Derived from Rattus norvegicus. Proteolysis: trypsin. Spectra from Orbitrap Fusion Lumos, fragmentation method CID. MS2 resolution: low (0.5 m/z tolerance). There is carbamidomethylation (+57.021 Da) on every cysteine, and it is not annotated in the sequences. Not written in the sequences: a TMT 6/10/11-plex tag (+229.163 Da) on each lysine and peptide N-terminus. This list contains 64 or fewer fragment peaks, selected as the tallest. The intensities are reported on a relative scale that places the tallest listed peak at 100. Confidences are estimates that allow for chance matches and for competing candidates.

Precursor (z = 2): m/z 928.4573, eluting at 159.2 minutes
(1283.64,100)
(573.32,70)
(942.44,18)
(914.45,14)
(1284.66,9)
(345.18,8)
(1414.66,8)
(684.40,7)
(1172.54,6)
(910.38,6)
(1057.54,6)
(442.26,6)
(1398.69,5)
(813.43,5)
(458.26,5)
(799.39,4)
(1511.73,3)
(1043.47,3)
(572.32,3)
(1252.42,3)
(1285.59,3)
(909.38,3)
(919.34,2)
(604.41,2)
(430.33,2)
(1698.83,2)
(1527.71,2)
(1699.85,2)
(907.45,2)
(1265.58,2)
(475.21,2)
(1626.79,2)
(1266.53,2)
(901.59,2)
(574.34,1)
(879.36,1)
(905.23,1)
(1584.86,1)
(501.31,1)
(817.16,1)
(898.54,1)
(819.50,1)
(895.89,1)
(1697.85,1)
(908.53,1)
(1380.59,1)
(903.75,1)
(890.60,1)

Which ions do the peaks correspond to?
| m/z | ion |
|---|---|
| 345.18 | b1 |
| 430.33 | a2 |
| 442.26 | y4 |
| 458.26 | b2 |
| 573.32 | b3 |
| 574.34 | b3 isotope |
| 684.40 | y6 |
| 799.39 | b5 |
| 813.43 | y7 |
| 914.45 | b6 |
| 919.34 | prec-H2O^2 |
| 942.44 | y8 |
| 1043.47 | b7 |
| 1057.54 | y9 |
| 1172.54 | b8 |
| 1265.58 | y11-H2O |
| 1283.64 | y11 |
| 1284.66 | y11 isotope |
| 1285.59 | b9 |
| 1380.59 | y12-H2O |
| 1398.69 | y12 |
| 1414.66 | b10 |
| 1511.73 | y13 |
| 1527.71 | b11 |

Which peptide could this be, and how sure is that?
1. DIDPEDEELELGPR, probability 99%

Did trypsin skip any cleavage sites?
There are none.

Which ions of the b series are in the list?
b1, b2, b3, b5, b6, b7, b8, b9, b10 and b11.

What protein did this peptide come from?
Vitamin K-dependent protein C (Proc, P31394), residues 199 to 212.

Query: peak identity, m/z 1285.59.
The peak at m/z 1285.59 belongs to b9, i.e. the first 9 residues (DIDPEDEEL), charge 1+.